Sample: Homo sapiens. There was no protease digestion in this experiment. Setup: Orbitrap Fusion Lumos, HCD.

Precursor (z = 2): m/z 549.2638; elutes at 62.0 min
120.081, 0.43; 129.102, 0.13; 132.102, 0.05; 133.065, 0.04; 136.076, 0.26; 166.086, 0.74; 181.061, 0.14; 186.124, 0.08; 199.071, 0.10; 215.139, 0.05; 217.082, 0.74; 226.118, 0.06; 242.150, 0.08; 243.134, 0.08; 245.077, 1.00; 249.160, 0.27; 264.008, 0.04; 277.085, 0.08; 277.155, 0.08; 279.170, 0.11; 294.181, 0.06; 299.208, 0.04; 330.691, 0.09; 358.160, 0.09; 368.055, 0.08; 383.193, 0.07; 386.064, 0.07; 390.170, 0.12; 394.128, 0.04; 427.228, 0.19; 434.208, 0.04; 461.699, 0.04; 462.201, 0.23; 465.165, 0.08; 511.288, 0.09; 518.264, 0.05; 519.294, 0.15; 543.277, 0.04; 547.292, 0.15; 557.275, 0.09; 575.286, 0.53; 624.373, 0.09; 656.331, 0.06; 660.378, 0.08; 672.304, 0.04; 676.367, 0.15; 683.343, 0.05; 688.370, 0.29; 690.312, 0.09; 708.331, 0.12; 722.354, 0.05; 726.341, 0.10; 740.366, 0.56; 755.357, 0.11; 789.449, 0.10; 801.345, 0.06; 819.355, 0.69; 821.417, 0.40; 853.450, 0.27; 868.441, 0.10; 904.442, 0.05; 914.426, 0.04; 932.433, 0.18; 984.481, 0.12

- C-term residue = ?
  F, that is, phenylalanine.

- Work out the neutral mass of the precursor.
  Result 1096.513 Da; calc: (m/z − 1.00728) × 2.

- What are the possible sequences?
  DEIGKM(ox)ELF - 99%

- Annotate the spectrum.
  {"imm(F)": 120.081, "y1+": 166.086, "internal-GK": 186.124, "internal-EI-CO": 215.139, "a2+": 217.082, "internal-EI": 243.134, "b2+": 245.077, "internal-M(ox)E": 277.085, "y2+": 279.170, "internal-IGK": 299.208, "b3+": 358.160, "internal-M(ox)EL": 390.170, "y7++": 427.228, "internal-GKM(ox)E": 462.201, "internal-KM(ox)EL": 518.264, "b5+": 543.277, "b6-H2O+": 672.304, "y6-CH4SO+": 676.367, "y5+": 683.343, "b6+": 690.312, "y6-H2O+": 722.354, "y6+": 740.366, "b7-CH4SO+": 755.357, "y7-CH4SO+": 789.449, "b7-H2O+": 801.345, "b7+": 819.355, "y7+": 853.450, "b8-CH4SO+": 868.441, "a8+": 904.442, "b8-H2O+": 914.426, "b8+": 932.433}

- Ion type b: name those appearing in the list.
  b2, b3, b5, b6, b7 and b8.